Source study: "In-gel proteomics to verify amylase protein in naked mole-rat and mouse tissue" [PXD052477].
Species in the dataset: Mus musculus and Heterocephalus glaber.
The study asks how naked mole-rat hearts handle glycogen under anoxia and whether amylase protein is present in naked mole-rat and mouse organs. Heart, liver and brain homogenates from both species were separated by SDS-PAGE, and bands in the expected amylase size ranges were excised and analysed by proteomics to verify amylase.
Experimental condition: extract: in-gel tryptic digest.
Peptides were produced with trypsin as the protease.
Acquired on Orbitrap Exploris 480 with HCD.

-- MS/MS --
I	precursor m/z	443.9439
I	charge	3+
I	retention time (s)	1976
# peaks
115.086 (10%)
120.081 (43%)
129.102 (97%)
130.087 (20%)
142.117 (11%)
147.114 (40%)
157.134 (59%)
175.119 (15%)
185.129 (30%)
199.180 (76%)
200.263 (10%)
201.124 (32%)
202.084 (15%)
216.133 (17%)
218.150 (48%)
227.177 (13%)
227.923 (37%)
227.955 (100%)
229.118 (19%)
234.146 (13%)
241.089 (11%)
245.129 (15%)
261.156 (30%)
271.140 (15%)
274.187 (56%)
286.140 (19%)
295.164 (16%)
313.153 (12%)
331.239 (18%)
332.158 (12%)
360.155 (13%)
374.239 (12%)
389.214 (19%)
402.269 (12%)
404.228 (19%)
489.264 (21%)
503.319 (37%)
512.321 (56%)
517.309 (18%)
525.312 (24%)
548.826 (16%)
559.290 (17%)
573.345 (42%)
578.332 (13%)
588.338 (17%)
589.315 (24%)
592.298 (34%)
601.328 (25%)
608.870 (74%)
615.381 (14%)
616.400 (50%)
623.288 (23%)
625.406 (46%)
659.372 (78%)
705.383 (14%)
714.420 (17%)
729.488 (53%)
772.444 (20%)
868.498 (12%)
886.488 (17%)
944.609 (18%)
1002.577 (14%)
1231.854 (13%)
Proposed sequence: IASNSKIITAIAK
Probability: 99%
Formula: C59H108N16O18
Calculated mass: 1328.8028 Da
Explained intensity: 38%
Bonds covered: 10 of 12
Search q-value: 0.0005
Precursor neutral mass: 1328.810 Da
Order not fixed by the main ion series: S3-N4, S5-K6
Fragment assignments: {"147.114": "y(1)", "218.150": "y(2)", "331.239": "y(3)", "402.269": "y(4)", "503.319": "y(5)", "616.400": "y(6)", "729.488": "y(7)", "944.609": "y(9)", "573.345": "y(11)++", "608.870": "y(12)++", "185.129": "b(2)", "601.328": "b(6)", "714.420": "b(7)", "129.102": "y(1)-H2O", "130.087": "y(1)-NH3", "201.124": "y(2)-NH3", "157.134": "a(2)", "360.155": "internal ASNS"}